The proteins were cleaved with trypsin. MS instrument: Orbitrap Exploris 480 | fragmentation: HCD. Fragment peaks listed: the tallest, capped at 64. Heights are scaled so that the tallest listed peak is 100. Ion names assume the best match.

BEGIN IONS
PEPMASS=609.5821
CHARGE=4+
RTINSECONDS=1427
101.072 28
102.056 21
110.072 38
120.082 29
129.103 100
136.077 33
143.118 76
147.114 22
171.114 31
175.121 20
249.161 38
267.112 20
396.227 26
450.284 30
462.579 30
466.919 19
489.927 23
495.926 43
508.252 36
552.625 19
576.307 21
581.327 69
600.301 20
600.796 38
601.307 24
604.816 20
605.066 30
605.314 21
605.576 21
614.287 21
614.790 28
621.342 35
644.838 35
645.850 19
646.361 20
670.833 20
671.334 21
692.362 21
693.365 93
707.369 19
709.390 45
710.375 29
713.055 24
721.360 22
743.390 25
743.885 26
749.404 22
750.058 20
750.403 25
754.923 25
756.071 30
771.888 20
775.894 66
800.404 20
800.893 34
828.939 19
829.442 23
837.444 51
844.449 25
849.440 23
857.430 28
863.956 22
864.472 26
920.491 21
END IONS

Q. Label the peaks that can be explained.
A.
129.103 → y1-H2O
693.365 → y12^2+
143.118 → a2
581.327 → y4
837.444 → y7
709.390 → y5
495.926 → b14^3+
110.072 → imm(H)
508.252 → b5
621.342 → b6
644.838 → y11^2+
171.114 → b2
462.579 → y12^3+
450.284 → y3
120.082 → imm(F)
101.072 → imm(Q)
743.885 → b14^2+ M+1
743.390 → b14^2+
147.114 → y1
863.956 → b17^2+
576.307 → y10^2+
102.056 → imm(E)
692.362 → y5-NH3
267.112 → internal-EH
466.919 → b13^3+

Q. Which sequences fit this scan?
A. AVEHAIKGMLPHNSLGAQMFRK [0.99]

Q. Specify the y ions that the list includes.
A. y1, y3, y4, y5, y7, y10, y11 and y12.

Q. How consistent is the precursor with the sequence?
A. Calculated m/z 609.5754 implies an error of +11.0 ppm.